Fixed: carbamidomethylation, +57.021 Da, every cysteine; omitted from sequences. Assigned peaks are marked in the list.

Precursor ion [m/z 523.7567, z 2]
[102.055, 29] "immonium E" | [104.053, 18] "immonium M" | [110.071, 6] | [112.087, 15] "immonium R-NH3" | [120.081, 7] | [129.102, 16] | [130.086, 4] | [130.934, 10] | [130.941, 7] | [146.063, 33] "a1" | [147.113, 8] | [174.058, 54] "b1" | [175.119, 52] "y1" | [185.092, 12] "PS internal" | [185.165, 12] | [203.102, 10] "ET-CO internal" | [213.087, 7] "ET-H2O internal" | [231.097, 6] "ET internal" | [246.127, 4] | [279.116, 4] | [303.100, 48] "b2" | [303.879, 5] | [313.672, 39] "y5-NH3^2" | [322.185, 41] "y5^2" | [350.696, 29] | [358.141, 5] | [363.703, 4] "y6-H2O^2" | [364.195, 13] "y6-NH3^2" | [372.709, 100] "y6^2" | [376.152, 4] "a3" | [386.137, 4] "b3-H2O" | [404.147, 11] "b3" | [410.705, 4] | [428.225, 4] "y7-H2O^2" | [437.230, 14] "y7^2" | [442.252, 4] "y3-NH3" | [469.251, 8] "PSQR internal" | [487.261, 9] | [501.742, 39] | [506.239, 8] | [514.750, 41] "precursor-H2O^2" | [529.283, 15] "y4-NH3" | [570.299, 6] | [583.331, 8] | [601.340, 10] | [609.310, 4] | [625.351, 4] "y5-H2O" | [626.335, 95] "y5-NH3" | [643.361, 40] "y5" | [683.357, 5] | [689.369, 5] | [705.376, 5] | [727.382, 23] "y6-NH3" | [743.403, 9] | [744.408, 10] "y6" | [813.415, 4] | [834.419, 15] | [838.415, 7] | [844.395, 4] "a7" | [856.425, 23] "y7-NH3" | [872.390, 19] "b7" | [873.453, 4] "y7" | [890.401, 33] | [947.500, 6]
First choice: [+42.0106]-METPSQRR (almost certain, 98%)
Mods: acetylation on the N-terminus; Monoisotopic mass: 1045.4975 Da; Mass error: +1.3 ppm; Bond coverage: 4 of 7; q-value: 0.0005; Protein's organism: Homo sapiens; Precursor neutral mass: 1045.499 Da; Order taken from the database: P4-R7

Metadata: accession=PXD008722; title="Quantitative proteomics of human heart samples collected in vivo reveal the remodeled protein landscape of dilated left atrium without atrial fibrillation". The sample analysed here came from Homo sapiens. Proteins were subjected to digestion with trypsin. These are HCD spectra acquired on Q Exactive.